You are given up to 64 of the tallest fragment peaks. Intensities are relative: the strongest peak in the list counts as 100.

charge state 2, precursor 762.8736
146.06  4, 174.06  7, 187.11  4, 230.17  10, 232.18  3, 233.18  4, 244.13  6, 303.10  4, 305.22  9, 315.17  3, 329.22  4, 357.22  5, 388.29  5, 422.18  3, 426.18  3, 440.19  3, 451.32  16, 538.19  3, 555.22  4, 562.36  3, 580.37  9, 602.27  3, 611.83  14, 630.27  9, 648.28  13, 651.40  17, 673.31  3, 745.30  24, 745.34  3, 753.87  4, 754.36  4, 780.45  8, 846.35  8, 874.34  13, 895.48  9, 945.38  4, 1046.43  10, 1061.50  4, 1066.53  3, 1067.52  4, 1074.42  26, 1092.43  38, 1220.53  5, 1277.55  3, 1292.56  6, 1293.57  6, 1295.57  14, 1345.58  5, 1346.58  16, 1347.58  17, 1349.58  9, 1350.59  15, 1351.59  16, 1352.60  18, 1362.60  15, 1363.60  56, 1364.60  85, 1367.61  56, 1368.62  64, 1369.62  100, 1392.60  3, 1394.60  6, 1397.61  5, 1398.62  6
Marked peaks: 451.32 is y1 +K[TMTpro], 580.37 is y2 +E, 651.40 is y3 +A, 780.45 is y4 +E, 895.48 is y5 +D, 611.83 is y8++ +GNR, 174.06 is b1 +[Acetyl]-M, 303.10 is b2 +E, 630.27 is b5 +GNR, 745.30 is b6 +D, 874.34 is b7 +E, 945.38 is b8 +A, 1074.42 is b9 +E, 562.36 is y2-H2O, 146.06 is a1, 602.27 is a5, 846.35 is a7, 1046.43 is a9, 753.87 is parent-H2O++, 754.36 is parent-NH3++, 305.22 is whole tag
Peptide: [Acetyl]-MEGNRDEAEK[TMTpro], 0.99
Modified residues: acetylation on the N-terminus and a TMTpro tag on K10
Chemical formula: C55[13C]7H102N16[15N]2O24S
Theoretical neutral mass: 1523.7211 Da
Precursor mass error: +7.6 ppm
Backbone bonds with an ion: 7 of 9
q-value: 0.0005
Protein: DnaJ homolog subfamily B member 14 (Dnajb14, Q149L6)
Position in protein: 1-10
Measured neutral mass: 1523.733 Da
Order not shown by the fragments: G3-R5

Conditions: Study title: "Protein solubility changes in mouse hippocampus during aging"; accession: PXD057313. The sample under study is from Mus musculus. The protein sample was treated with trypsin for digestion. Mass spectrometer Orbitrap Exploris 480, fragmentation HCD.